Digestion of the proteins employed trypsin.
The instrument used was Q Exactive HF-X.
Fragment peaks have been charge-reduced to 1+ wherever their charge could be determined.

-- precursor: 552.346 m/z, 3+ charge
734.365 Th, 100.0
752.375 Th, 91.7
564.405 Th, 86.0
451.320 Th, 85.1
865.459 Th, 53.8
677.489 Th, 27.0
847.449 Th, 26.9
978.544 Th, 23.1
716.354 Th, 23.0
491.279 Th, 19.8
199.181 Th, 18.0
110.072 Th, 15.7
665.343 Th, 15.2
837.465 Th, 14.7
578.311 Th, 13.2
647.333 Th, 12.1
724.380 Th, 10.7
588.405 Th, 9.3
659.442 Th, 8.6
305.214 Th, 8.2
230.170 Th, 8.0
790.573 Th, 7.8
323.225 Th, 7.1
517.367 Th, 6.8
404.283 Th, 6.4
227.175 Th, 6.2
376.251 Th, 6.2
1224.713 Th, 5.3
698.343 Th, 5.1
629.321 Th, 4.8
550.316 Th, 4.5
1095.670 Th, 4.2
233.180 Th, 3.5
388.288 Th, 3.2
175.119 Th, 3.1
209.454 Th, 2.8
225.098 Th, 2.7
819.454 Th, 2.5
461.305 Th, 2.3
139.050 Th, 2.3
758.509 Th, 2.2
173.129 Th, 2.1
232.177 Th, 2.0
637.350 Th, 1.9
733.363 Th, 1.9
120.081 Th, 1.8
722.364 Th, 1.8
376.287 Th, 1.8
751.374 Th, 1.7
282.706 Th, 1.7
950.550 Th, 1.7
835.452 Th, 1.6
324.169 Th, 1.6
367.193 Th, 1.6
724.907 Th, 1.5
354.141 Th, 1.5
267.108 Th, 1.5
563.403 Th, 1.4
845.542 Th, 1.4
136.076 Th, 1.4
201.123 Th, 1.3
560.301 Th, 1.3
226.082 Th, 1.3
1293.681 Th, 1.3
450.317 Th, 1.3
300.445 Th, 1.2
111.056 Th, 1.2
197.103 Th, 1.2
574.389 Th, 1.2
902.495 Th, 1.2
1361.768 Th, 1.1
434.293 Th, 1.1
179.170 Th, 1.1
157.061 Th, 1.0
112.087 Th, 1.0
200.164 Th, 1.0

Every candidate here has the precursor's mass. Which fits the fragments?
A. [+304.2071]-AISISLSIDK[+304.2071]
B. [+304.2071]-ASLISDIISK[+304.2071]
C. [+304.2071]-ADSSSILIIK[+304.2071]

Result: C, [+304.2071]-ADSSSILIIK[+304.2071].

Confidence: 0.99
Ions assigned: {"b5-H2O": 734.365, "b5": 752.375, "y2": 564.405, "y1": 451.320, "b6": 865.459, "y3": 677.489, "b6-H2O": 847.449, "b7": 978.544, "b2": 491.279, "int IL-CO": 199.181, "b4": 665.343, "a6": 837.465, "b3": 578.311, "b4-H2O": 647.333, "a5": 724.380, "tag ion": 305.214, "y4": 790.573, "int IL": 227.175, "b1": 376.251, "a3": 550.316, "int SI-CO": 173.129, "a4": 637.350, "y2^2+": 282.706, "a7": 950.550, "int SI": 201.123, "b3-H2O": 560.301, "y1-NH3": 434.293}